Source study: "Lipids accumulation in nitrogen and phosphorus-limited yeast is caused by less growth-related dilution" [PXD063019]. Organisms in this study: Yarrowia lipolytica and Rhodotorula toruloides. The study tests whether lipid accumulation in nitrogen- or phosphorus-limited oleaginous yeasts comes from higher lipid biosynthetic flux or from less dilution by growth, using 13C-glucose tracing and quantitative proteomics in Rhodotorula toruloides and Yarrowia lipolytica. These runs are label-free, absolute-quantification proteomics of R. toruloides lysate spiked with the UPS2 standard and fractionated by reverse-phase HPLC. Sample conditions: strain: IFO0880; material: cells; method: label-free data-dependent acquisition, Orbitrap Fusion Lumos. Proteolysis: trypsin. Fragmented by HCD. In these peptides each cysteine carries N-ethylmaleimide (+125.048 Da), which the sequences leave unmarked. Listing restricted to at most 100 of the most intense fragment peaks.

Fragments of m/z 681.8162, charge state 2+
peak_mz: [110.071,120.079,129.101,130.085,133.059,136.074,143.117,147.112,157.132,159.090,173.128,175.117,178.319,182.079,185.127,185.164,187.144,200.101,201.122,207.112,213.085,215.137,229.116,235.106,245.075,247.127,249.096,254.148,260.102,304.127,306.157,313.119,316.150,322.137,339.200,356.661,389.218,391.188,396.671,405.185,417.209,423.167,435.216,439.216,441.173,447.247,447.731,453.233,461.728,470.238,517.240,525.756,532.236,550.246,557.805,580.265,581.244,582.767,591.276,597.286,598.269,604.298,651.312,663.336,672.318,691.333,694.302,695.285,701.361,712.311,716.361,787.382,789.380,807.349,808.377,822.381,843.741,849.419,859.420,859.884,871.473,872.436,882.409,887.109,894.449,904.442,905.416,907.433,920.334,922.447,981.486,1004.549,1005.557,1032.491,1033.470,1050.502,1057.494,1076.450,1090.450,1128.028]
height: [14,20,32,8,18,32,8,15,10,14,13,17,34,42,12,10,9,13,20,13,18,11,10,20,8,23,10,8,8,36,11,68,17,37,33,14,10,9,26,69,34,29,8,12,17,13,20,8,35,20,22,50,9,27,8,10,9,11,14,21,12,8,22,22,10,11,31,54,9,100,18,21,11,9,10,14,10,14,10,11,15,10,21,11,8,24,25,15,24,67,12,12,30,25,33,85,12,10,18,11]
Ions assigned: y1 (182.079), y2 (313.119), y3 (441.173), y5 (651.312), b5 (598.269), b6 (712.311), b6^2 (356.661), b7^2 (405.185), b8 (922.447), b8^2 (461.728), b9 (1050.502), b9^2 (525.756), b10^2 (591.276), y3-H2O (423.167), b2-NH3 (249.096), b5-NH3 (581.244), b6-H2O (694.302), b6-NH3 (695.285), b7-NH3^2 (396.671), b8-H2O (904.442), b8-NH3 (905.416), b9-H2O (1032.491), b9-NH3 (1033.470), b9-NH3^2 (517.240), b10-NH3^2 (582.767), a8 (894.449), internal QM (260.102), internal PLQ (339.200), internal PLQM (470.238), imm. H (110.071), imm. F (120.079), imm. Y (136.074)
Top hit: QHGFQNPLQMY [0.99]
Elemental formula: C61H87N17O17S; Precursor mass error: -0.6 ppm; Share of listed intensity explained: 50%; Cleavages seen: 6 of 10; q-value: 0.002; Precursor neutral mass: 1361.618 Da; Termini: one end was not made by the enzyme